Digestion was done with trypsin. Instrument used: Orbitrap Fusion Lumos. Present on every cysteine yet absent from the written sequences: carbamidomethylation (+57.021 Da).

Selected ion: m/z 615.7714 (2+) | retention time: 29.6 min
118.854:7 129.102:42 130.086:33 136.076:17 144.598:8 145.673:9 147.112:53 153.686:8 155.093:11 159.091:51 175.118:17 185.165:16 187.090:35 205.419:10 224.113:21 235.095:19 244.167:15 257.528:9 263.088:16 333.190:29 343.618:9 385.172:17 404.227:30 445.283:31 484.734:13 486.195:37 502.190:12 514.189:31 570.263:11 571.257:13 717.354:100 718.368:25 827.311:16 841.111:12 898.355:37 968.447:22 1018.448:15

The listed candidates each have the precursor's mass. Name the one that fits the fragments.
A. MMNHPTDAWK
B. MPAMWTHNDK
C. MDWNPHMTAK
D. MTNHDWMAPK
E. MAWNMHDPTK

Option A: MMNHPTDAWK. Matched b and y fragment ions: 10 for A, 1 for B, 1 for C, 2 for D and 1 for E.

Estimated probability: 99%
Annotated peaks: 129.102 (y1-H2O), 130.086 (y1-NH3), 147.112 (y1), 159.091 (imm. W), 235.095 (a2), 263.088 (b2), 333.190 (y2), 385.172 (internal-PTDA), 404.227 (y3), 484.734 (y8²⁺), 486.195 (a4), 514.189 (b4), 717.354 (y6), 827.311 (b7), 898.355 (b8), 968.447 (y8)